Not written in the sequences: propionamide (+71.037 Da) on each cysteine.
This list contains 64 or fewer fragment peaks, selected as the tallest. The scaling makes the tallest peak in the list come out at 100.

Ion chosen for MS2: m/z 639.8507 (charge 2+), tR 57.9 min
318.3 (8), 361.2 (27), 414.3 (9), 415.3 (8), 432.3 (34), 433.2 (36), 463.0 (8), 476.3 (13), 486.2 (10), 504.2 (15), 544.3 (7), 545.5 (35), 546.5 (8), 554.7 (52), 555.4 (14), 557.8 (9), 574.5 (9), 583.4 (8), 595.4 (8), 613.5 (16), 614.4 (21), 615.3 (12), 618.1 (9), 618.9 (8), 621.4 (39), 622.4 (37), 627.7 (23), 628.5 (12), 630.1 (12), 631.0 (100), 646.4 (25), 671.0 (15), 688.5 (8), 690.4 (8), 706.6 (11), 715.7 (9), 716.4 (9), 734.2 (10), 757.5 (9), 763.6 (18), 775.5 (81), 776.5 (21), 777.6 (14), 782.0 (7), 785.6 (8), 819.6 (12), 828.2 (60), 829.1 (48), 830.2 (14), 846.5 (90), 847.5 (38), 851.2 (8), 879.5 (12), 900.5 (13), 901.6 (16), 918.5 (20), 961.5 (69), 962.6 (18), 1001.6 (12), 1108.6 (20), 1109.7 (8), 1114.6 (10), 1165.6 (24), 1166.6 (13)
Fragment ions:
- y3 +TIK, 361.2
- y4 +A, 432.3
- y5 +L, 545.5
- y6 +T, 646.4
- y7 +E, 775.5
- y8 +A, 846.5
- y9 +D, 961.5
- y10 +F, 1108.6
- y10^2, 554.7
- y11 +G, 1165.6
- y11^2, 583.4
- b3 +LGF, 318.3
- b4 +D, 433.2
- b5 +A, 504.2
- b7 +ET, 734.2
- b9 +LA, 918.5
- b5-18, 486.2
- b7-18, 716.4
- b9-18, 900.5
- b10-18, 1001.6
- b11-18, 1114.6
- a5, 476.3
- precursor-18^2, 631.0
- y5 isotope, 546.5
- y7 isotope, 776.5
- y9 isotope, 962.6
- y10 isotope, 1109.7
- y11 isotope, 1166.6
Proposed peptides:
  LGFDAETLATIK	99%
PTMs: none
Calculated mass: 1277.6867 Da
Bonds covered: 9 of 11
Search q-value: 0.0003

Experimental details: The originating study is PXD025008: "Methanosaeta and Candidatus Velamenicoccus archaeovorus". Differential ultracentrifugation (10 000 S and 100 S), protein extraction, SDS-PAGE with 10 slices per lane, in-gel trypsin digestion, C18 ZipTip cleanup, Easy-nLC II nano-HPLC with LTQ Orbitrap Velos MS/MS. Experimental condition: run type: fraction series; organism: Methanosaeta and Candidatus Velamenicoccus archaeovorus (enrichment culture); material: cells; medium: methanogenic medium with limonene as carbon source; fraction: gel slice 02. The proteins had been digested by trypsin. Fragment spectra were generated by CID and measured on LTQ Orbitrap Velos. Expect fragment mass errors of up to 0.5 m/z.